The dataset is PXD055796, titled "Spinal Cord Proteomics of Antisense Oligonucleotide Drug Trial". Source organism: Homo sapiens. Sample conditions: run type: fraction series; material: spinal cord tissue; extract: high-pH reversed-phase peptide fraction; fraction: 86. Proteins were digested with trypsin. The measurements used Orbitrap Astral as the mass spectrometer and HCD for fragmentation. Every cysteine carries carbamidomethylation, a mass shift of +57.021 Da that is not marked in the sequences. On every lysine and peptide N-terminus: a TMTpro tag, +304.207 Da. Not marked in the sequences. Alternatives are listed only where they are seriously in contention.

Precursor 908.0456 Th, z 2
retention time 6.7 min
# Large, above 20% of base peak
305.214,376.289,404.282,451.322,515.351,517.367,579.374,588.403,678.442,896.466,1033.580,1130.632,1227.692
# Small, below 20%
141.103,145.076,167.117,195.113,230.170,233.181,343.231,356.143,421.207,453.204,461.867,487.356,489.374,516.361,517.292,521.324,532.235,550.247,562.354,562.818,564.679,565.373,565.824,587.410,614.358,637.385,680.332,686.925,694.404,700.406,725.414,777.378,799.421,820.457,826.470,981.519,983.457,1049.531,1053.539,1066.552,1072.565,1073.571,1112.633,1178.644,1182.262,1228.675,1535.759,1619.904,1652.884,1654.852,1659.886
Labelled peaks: y1 +K (451.322) | y2 +Q (579.374) | y3 +V (678.442) | y6 +PEE (1033.580) | y6^2+ (517.292) | y7 +P (1130.632) | y7^2+ (565.824) | y8 +P (1227.692) | y8^2+ (614.358) | b1 +V (404.282) | b2 +L (517.367) | b3 +A (588.403) | y2-NH3 (562.354) | y7-H2O (1112.633) | a1 (376.289) | a2 (489.374) | internal PP-CO (167.117) | internal PP (195.113) | internal PEE (356.143) | internal PPPE (421.207) | internal PPPEE (550.247) | whole tag (305.214)
Proposed peptides:
#1 VLAPPPEEVQK, probability 0.99
PTMs: only the fixed ones; Molecular formula: C71[13C]14H141N15[15N]4O23; Theoretical neutral mass: 1814.0799 Da; Precursor mass error: -1.8 ppm; Intensity explained: 65%; Bonds covered: 8 of 10; Protein: Nuclear receptor-binding protein 2 (NRBP2, Q9NSY0); Position in protein: 396-406; Organism: Homo sapiens; Precursor neutral mass: 1814.077 Da